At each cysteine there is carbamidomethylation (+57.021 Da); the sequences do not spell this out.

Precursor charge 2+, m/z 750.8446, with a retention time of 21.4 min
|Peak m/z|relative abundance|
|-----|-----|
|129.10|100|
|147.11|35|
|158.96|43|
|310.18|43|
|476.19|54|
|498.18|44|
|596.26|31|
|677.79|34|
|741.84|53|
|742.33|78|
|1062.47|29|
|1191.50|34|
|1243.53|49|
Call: KESETSREDEYK (high)
Modified residues: none; Chemical formula: C61H97N17O27; Theoretical neutral mass: 1499.6740 Da; Precursor error: +0.4 ppm; Explained intensity: 78%; Cleavages seen: 4 of 11; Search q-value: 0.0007; Order not fixed by the main ion series: K1-E2, S3-D9
Explained peaks: y1-H2O 129.10, prec-NH3²⁺ 742.33, prec-H2O²⁺ 741.84, y10 1243.53, y2 310.18, y1 147.11, b10 1191.50, b11²⁺ 677.79, b10²⁺ 596.26, b9 1062.47

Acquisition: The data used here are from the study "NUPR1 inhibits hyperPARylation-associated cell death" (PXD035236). Taxonomy: Homo sapiens. Sample conditions: strain: MiaPaCa-2; material: cell lysate immunoprecipitate; genotype: GFP-NUPR1 overexpression; treatment: glucose starvation; time: 24 h; extract: anti-GFP immunoprecipitation (GFP-Trap). Protease: trypsin. Fragmentation was carried out by HCD, with Q Exactive Plus as the instrument.